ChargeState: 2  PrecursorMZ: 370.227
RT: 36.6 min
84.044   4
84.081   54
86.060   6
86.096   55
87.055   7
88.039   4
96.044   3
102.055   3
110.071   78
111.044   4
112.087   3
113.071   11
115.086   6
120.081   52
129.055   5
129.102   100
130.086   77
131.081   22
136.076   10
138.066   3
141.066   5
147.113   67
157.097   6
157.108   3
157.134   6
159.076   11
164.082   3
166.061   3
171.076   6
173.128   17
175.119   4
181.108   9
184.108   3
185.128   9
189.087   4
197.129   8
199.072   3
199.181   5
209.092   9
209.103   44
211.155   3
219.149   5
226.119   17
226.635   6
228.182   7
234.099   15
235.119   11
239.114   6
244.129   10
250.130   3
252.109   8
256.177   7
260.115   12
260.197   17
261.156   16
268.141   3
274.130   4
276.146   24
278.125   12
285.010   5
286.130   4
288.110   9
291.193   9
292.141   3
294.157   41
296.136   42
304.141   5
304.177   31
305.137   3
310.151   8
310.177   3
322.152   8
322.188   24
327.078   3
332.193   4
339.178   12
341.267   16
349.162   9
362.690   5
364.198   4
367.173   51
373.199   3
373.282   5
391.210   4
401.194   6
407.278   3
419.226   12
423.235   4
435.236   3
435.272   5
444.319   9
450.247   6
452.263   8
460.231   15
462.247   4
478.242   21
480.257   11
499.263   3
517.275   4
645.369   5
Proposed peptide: GTHALIK - 95%
Modifications: none
Monoisotopic mass: 738.4388 Da
Bonds covered: 5 of 6
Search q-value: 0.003
Source protein: DNA-directed RNA polymerase subunit beta' (rpoC, Q8RHI7)
Position in protein: 532-538
Protein's organism: Fusobacterium nucleatum
Measured neutral mass: 738.439 Da
Termini: one end was not made by the enzyme
Stretches of unproven order: G1-T2
Interpreted peaks:
147.113: y1
260.197: y2
373.282: y3
444.319: y4
291.193: y5++
159.076: b2
296.136: b3
367.173: b4
480.257: b5
129.102: y1-H2O
130.086: y1-NH3
141.066: b2-H2O
278.125: b3-H2O
349.162: b4-H2O
462.247: b5-H2O
131.081: a2
268.141: a3
339.178: a4
452.263: a5
292.141: THA-H2O internal
310.151: THA internal
322.188: HAL internal
423.235: THAL internal
435.272: HALI internal
84.081: immonium K-NH3
86.096: immonium L/I
110.071: immonium H

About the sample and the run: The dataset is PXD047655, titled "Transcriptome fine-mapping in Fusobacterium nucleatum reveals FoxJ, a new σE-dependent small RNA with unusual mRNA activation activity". Organism(s): Fusobacterium nucleatum subsp. nucleatum ATCC 23726. Experimental condition: strain: ATCC 23726; material: cells; genome: NZ_CP028109.1. Enzyme used for proteolysis: trypsin. Instrument: Orbitrap Fusion (fragmentation by HCD).